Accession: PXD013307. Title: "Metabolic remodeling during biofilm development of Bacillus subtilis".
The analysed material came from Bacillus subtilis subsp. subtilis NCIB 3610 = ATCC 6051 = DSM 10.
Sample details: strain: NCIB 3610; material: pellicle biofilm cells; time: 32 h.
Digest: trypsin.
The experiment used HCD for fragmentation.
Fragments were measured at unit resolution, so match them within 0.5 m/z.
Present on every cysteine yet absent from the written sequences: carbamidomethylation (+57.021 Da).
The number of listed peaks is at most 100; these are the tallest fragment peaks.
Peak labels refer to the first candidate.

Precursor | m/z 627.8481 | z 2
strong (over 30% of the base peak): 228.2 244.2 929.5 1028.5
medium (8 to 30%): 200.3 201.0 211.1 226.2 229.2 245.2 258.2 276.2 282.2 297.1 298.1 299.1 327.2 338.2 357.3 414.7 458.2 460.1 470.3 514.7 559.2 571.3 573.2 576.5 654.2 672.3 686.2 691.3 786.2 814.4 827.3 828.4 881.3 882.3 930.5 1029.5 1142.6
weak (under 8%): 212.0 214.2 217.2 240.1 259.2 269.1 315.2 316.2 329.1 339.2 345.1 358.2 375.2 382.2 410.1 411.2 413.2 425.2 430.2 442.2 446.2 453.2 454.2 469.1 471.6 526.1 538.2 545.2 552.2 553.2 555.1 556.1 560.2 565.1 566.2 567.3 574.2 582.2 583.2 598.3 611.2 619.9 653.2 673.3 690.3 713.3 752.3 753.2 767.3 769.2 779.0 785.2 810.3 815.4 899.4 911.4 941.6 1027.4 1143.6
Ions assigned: y2 +EK at 276.2 | y3 +V at 375.2 | y4 +A at 446.2 | y5 +L at 559.2 | y6 +M at 690.3 | y7 +H at 827.3 | y9 +SI at 1027.4 | b2 +NI at 228.2 | b3 +S at 315.2 | y2-H2O at 258.2 | y3-H2O at 357.3 | b2-NH3 at 211.1 | b3-H2O at 297.1 | b4-H2O at 410.1 | b4-NH3 at 411.2 | a2 at 200.3
Possible identities:
1. NISIHMLAVEK, 0.99
Mods: none | Elemental formula: C55H95N15O16S | Theoretical neutral mass: 1253.6802 Da | Intensity explained: 24% | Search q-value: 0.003 | Order not shown by the fragments: N1-I2, E10-K11